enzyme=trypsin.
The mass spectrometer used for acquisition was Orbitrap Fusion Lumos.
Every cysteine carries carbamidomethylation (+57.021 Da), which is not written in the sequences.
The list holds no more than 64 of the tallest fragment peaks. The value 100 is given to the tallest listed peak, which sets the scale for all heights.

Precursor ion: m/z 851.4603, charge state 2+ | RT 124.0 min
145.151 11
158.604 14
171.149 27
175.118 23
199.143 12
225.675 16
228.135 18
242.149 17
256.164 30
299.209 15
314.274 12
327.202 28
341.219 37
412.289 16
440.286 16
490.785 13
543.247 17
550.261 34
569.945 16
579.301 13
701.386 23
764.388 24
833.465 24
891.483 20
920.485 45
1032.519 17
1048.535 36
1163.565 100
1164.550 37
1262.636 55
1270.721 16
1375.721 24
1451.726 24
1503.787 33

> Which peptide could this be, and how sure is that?
VVGALVDQGVFEELAR
Estimated probability: 0.99

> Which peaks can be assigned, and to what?
* 171.149 = a2
* 175.118 = y1
* 199.143 = b2
* 228.135 = int VGA
* 242.149 = int GAL
* 256.164 = b3
* 299.209 = a4
* 327.202 = b4
* 341.219 = int VGAL
* 412.289 = a5
* 440.286 = b5
* 764.388 = y6
* 920.485 = y8
* 1048.535 = y9
* 1163.565 = y10
* 1262.636 = y11
* 1375.721 = y12
* 1503.787 = y14